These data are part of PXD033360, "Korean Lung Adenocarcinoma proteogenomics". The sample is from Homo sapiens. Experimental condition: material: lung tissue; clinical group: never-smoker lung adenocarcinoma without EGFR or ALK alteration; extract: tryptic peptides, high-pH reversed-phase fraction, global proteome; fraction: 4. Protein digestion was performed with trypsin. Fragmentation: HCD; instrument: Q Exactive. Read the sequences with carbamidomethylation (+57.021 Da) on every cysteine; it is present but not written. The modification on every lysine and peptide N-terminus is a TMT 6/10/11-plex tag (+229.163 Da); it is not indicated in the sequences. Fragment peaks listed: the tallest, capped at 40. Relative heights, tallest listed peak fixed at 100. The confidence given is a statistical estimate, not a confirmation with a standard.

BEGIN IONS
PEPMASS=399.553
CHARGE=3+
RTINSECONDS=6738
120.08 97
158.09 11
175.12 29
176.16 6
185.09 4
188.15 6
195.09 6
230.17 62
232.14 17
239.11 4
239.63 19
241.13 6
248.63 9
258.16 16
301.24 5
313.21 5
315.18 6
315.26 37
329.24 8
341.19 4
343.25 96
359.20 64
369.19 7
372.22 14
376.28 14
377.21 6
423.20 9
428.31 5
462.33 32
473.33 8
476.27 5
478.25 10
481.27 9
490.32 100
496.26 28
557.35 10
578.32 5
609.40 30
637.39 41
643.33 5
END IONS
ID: LFFHTM[Oxidation]R
ID confidence: 95%
Matched intensity: 77% | Bond coverage: 5 of 6 | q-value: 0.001 | Source protein: Transketolase (TKT, P29401)
Peak assignments: {"imm(F)": 120.08, "y1-17": 158.09, "y1": 175.12, "cleaved tag": 230.17, "int HT": 239.11, "y2-64": 258.16, "a1": 315.26, "b1": 343.25, "y3-64": 359.20, "y3": 423.20, "a2": 462.33, "b2": 490.32, "y4-64": 496.26, "a3": 609.40, "b3": 637.39, "y5-64": 643.33}